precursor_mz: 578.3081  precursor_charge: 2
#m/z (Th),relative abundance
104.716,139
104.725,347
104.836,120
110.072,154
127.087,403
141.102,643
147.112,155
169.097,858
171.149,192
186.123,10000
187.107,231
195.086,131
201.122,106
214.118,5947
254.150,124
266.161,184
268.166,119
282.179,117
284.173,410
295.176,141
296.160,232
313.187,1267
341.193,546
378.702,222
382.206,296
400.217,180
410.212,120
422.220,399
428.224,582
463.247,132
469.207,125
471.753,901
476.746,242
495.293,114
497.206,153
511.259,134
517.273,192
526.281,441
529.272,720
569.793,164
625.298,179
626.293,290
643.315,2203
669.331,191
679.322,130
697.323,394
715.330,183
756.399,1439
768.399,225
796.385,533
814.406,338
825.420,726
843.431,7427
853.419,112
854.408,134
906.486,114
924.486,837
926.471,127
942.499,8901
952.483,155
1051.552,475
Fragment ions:
- 147.112: y(1)
- 284.173: y(2)
- 341.193: y(3)
- 428.224: y(4)
- 529.272: y(5)
- 643.315: y(6)
- 756.399: y(7)
- 378.702: y(7) 2+
- 843.431: y(8)
- 422.220: y(8) 2+
- 942.499: y(9)
- 471.753: y(9) 2+
- 214.118: b(2)
- 313.187: b(3)
- 400.217: b(4)
- 266.161: y(2)-H2O
- 410.212: y(4)-H2O
- 511.259: y(5)-H2O
- 625.298: y(6)-H2O
- 626.293: y(6)-NH3
- 825.420: y(8)-H2O
- 924.486: y(9)-H2O
- 295.176: b(3)-H2O
- 296.160: b(3)-NH3
- 382.206: b(4)-H2O
- 495.293: b(5)-H2O
- 186.123: a(2)
- 569.793: p-NH3 2+
- 169.097: VS-H2O internal
- 187.107: VS internal
- 195.086: GH internal
- 201.122: SI internal
- 110.072: H immonium
Call: NVVSINTSGHK (secure, 99%)
PTMs: none
Calculated monoisotopic mass: 1154.6044 Da
Mass error: -2.4 ppm
Bonds covered: 9 of 10
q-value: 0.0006
Source protein: Glutamate decarboxylase (CPZ25_017700, A0A4P9CDW7)
Position in protein: 270-280
Organism: Eubacterium maltosivorans
Measured neutral mass: 1154.602 Da

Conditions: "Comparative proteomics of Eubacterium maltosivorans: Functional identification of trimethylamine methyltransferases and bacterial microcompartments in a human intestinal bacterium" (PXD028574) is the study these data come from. Species: Eubacterium maltosivorans. Sample conditions: material: cells; medium: basal medium with 2.5 g/L peptone and 2.5 g/L yeast extract; treatment: carnitine; dose: 20 mM; time: late exponential phase. Enzyme: trypsin. Instrument = Orbitrap Exploris 480; fragmentation = HCD.